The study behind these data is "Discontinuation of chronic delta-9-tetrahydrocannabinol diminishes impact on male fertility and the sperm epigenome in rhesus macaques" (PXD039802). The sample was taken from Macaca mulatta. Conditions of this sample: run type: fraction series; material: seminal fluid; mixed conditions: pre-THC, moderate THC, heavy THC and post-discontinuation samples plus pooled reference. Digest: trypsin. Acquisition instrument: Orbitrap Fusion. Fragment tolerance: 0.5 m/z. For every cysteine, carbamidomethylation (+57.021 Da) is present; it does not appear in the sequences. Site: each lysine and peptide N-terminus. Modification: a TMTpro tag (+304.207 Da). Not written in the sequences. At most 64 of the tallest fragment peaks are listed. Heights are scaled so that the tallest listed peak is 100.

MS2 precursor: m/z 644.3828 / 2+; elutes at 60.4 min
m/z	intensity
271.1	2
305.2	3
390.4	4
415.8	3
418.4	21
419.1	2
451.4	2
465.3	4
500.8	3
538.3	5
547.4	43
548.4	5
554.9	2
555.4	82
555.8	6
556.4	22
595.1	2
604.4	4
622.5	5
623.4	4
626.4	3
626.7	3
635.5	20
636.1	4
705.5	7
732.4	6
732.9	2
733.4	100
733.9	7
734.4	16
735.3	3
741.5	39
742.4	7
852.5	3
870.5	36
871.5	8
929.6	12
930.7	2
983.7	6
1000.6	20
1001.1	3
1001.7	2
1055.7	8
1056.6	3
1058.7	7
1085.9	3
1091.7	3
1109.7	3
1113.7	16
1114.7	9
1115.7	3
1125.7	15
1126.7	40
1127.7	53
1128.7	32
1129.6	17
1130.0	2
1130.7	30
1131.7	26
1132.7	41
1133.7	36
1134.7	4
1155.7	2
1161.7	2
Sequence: LEGEPVALR (prob. 99%)
Mods: only the fixed ones | Monoisotopic mass: 1286.7519 Da | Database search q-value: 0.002 | Neutral mass: 1286.751 Da
Identified fragments:
271.1  y2-NH3
390.4  a1
418.4  b1
538.3  y5-NH3
547.4  b2
548.4  b2 isotope
555.4  y5
604.4  b3
635.5  precursor-H2O++
705.5  a4
733.4  b4
741.5  y7
742.4  y7 isotope
852.5  y8-H2O
870.5  y8
871.5  y8 isotope
929.6  b6
930.7  b6 isotope
1000.6  b7
1113.7  b8
1114.7  b8 isotope